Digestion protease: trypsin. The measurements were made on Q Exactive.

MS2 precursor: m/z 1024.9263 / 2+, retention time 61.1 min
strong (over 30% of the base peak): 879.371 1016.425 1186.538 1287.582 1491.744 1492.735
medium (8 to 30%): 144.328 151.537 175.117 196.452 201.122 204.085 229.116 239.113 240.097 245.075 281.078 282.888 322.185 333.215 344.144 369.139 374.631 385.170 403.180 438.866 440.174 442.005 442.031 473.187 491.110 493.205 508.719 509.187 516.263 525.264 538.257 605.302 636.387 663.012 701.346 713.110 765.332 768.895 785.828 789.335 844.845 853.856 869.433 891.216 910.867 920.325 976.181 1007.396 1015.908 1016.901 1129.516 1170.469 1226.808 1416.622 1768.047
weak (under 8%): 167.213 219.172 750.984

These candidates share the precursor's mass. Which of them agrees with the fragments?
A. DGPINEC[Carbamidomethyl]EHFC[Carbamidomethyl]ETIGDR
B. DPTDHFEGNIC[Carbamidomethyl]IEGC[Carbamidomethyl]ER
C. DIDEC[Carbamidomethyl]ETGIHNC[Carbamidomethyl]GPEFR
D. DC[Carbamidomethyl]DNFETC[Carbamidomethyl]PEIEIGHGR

Answer: C (DIDEC[Carbamidomethyl]ETGIHNC[Carbamidomethyl]GPEFR). b and y ions matched to peaks: 1 for A, 1 for B, 17 for C and 1 for D.

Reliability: 99%
Marked peaks: {"1016.425": "y8", "879.371": "y7", "1186.538": "y10", "1287.582": "y11", "605.302": "y5", "201.122": "a2", "322.185": "y2", "175.117": "y1", "508.719": "y8++", "910.867": "y15++", "344.144": "b3", "1416.622": "y12", "229.116": "b2", "920.325": "b8", "245.075": "int. DE", "765.332": "y6", "1170.469": "b10", "1015.908": "precursor-H2O++", "473.187": "b4", "1129.516": "y9", "844.845": "y14-NH3++"}